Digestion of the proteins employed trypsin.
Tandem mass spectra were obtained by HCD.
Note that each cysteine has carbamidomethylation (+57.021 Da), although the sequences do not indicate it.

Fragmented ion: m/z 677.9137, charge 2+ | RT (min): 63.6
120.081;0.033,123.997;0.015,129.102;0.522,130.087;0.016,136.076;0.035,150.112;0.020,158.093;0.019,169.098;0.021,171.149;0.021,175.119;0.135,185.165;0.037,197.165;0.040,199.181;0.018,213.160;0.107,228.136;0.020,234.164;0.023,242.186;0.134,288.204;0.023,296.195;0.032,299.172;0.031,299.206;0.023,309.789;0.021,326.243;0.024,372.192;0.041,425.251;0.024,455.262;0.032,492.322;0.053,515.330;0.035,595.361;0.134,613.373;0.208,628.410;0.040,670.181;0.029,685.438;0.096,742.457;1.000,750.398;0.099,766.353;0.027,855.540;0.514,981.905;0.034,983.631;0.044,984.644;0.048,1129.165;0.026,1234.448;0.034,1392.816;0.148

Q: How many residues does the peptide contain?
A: Number of residues: 12.

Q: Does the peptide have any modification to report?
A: Yes, modified as follows: cyclisation to pyroglutamate on the N-terminus.

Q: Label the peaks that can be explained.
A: 120.081 [immonium F], 158.093 [y1-NH3], 175.119 [y1], 185.165 [internal VL-CO], 213.160 [internal VL], 228.136 [internal QV], 242.186 [internal LK], 288.204 [y2], 299.172 [internal GLQ], 299.206 [internal KLG], 372.192 [b3], 492.322 [y9^2], 515.330 [y4], 595.361 [b5-H2O], 613.373 [b5], 628.410 [y5], 685.438 [y6], 742.457 [y7], 855.540 [y8], 983.631 [y9]

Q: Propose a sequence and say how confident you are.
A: [-17.0265]-QFLKLGGLQVLR (0.99)

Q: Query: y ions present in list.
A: y1, y2, y4, y5, y6, y7, y8 and y9.

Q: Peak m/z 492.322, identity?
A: The peak at m/z 492.322 is the ion y9^2, which here means the last 9 residues (KLGGLQVLR), charge 2+.

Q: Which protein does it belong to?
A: Nucleotide exchange factor SIL1 (SIL1, Q9H173), residues 306 to 317.